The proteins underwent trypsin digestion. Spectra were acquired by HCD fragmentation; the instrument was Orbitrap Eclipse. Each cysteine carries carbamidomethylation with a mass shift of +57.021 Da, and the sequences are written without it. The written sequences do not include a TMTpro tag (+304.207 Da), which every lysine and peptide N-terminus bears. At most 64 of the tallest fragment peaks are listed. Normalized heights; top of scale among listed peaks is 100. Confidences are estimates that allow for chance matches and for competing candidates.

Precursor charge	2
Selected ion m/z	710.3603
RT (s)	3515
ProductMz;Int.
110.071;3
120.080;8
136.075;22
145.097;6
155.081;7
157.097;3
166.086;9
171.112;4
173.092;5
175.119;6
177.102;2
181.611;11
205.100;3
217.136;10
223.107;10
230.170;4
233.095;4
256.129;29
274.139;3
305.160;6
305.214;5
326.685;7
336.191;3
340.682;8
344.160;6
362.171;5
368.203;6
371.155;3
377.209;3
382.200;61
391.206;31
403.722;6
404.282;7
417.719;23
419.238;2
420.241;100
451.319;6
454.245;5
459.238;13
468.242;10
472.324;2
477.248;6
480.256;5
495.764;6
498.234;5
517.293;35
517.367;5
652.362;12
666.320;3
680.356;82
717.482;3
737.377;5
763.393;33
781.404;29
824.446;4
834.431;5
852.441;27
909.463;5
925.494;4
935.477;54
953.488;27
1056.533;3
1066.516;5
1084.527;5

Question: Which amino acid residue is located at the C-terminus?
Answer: Phenylalanine, i.e. F.

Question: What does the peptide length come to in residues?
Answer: It contains 10 residues.

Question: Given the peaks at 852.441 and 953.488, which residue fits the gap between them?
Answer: Observed difference: 101.047. Matching residue: threonine (T). Residue mass: 101.048.

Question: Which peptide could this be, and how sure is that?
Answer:
1. DPYTATMIGF, firm

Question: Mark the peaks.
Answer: 420.241 b1 | 680.356 b3 | 935.477 b6-18 | 517.293 b2 | 763.393 b4-18 | 256.129 int TAT-18 | 781.404 b4 | 852.441 b5 | 953.488 b6 | 136.075 Y immonium | 652.362 a3 | 223.107 y2 | 166.086 y1 | 120.080 F immonium | 155.081 int TA-18 | 344.160 int PYT-18 | 145.097 int TA-28 | 305.214 cleaved tag | 1066.516 b7-18 | 1084.527 b7 | 834.431 b5-18 | 362.171 int PYT | 173.092 int TA | 925.494 a6 | 171.112 int IG | 233.095 int TM | 824.446 a5 | 205.100 int TM-28 | 274.139 int TAT | 1056.533 a7 | 336.191 y3

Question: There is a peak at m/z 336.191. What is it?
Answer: For m/z 336.191, the assignment is y3: the last 3 residues (IGF), charge 1+.